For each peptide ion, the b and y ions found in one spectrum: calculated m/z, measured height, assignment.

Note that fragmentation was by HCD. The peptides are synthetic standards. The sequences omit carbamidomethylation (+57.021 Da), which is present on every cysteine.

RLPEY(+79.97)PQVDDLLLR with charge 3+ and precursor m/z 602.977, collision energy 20
<pre>
744.425[100] y6
739.317[96] b5
534.806[58] y9++
964.429[51] b7
532.252[37] b8++
843.493[34] y7
482.718[32] b7++
629.398[23] y5
647.279[22] b10++
496.288[20] b4
422.250[19] y7++
370.162[14] b5++
589.766[14] b9++
175.119[12] y1
288.203[12] y2
401.287[12] y3
703.821[12] b11++
270.192[8] b2
760.363[7] b12++
514.371[6] y4
418.689[5] b6++
656.321[5] y10++
</pre>

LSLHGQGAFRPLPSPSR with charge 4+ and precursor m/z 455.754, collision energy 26
<pre>
569.641[100] y16+++
502.936[43] y14+++
685.370[30] y13++
540.630[19] y15+++
639.359[17] b12++
592.830[11] y11++
359.204[10] y3
753.900[7] y14++
528.801[5] y9++
446.236[4] y4
543.289[4] y5
656.860[4] y12++
201.123[3] b2
180.106[2] y3++
272.148[2] y5++
582.817[2] b11++
753.425[2] y7
175.119[1] y1
534.291[1] b10++
731.402[1] b14++
</pre>

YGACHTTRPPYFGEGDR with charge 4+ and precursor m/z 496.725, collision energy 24
<pre>
607.609[100] y16+++
652.796[21] b11++
588.602[15] y15+++
533.231[14] y5
698.336[8] y12++
347.167[7] y3
564.923[6] y14+++
647.812[5] y11++
221.092[4] b2
476.210[4] y4
680.300[4] y6
175.119[3] y1
340.654[3] y6++
435.533[3] b11+++
511.580[3] y13+++
571.264[3] b10++
726.330[3] b12++
754.841[3] b13++
766.866[3] y13++
503.563[2] b13+++
565.584[2] b15+++
267.119[1] y5++
345.637[1] b6++
</pre>

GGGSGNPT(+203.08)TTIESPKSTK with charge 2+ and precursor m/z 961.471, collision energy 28
<pre>
647.372[100] y6
776.415[89] y7
990.547[83] y9
560.340[82] y5
1091.594[63] y10
889.499[62] y8
430.168[57] b6
335.193[42] y3
1492.774[42] y12
316.125[23] b5
259.104[22] b4
248.160[15] y2
527.221[14] b7
147.113[6] y1
463.287[5] y4
746.891[5] y12++
</pre>

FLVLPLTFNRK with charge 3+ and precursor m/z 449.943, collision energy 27
<pre>
438.259[100] y7++
875.510[39] y7
494.801[32] y8++
544.335[32] y9++
261.160[20] b2
665.373[18] y5
564.325[14] y4
600.877[14] y10++
778.457[7] y6
360.228[4] b3
147.113[3] y1
389.732[3] y6++
417.257[3] y3
473.312[3] b4
988.594[3] y8
333.190[2] y5++
</pre>

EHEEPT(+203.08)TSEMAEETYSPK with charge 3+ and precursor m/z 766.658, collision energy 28
<pre>
525.194[100] b4
267.109[77] b2
396.151[66] b3
244.166[40] y2
924.431[37] y8
331.198[33] y3
853.394[27] y7
724.351[24] y6
1055.471[13] y9
595.309[11] y5
1271.546[11] y11
1372.594[11] y12
147.113[7] y1
</pre>

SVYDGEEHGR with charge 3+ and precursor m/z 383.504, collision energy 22
<pre>
481.702[100] y8++
342.657[20] y6++
400.170[19] y7++
187.108[15] b2
684.306[12] y6
799.333[8] y7
498.242[6] y4
369.199[5] y3
232.140[3] y2
531.236[2] y9++
175.119[1] y1
627.284[1] y5
</pre>

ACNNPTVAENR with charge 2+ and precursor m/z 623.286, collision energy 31
<pre>
786.410[100] y7
489.242[47] y4
1014.496[28] y9
232.075[27] b2
900.453[18] y8
689.358[14] y6
289.162[12] y2
460.161[12] b4
588.310[11] y5
418.204[10] y3
393.709[8] y7++
346.118[5] b3
175.119[3] y1
757.330[3] b7
587.767[2] y10++
</pre>